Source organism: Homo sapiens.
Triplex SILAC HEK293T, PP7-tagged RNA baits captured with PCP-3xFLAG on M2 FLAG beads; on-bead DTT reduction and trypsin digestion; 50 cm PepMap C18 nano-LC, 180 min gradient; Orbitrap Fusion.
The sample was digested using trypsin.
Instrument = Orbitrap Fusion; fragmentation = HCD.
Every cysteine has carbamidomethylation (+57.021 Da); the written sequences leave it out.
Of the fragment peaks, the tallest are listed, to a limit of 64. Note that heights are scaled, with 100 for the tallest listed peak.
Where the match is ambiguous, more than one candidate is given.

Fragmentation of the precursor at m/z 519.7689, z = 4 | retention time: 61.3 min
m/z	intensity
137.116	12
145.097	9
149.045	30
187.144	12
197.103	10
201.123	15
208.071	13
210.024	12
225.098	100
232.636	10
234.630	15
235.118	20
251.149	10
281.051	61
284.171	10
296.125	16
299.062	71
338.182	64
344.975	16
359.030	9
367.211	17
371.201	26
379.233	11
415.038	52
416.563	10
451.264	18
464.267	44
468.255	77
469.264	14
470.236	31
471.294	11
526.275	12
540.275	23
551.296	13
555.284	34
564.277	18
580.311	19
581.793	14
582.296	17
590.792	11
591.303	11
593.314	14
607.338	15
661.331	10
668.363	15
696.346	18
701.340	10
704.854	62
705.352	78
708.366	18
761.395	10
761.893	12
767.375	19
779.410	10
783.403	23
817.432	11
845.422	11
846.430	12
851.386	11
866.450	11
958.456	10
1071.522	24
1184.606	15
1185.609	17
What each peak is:
284.171,y2
371.201,y3
468.255,y4
234.630,y4^2
555.284,y5
668.363,y6
783.403,y7
225.098,b2
338.182,b3
451.264,b4
580.311,b5
708.366,b6
845.422,b7
540.275,b9^2
590.792,b10^2
704.854,b12^2
470.236,b12^3
761.395,b13^2
137.116,y1-H2O
581.793,b10-H2O^2
696.346,b12-NH3^2
197.103,a2
817.432,a7
201.123,internal-LS
235.118,internal-HP
251.149,internal-HI
564.277,internal-PHTLD
582.296,b10-H2O^2 iso1
705.352,b12^2 iso1
761.893,b13^2 iso1
846.430,b7 iso1
Interpretation: SHILEQHPHTLDLSPSEK[Label:13C(6)15N(2)]
Match confidence: secure
Modified residues: a heavy SILAC label on K18
Chemical formula: C84[13C]6H142N24[15N]2O30
Monoisotopic mass: 2075.0527 Da
Share of listed intensity explained: 57%
Observed mass: 2075.046 Da
Order not shown by the fragments: S1-H2, P8-H9, E17-K18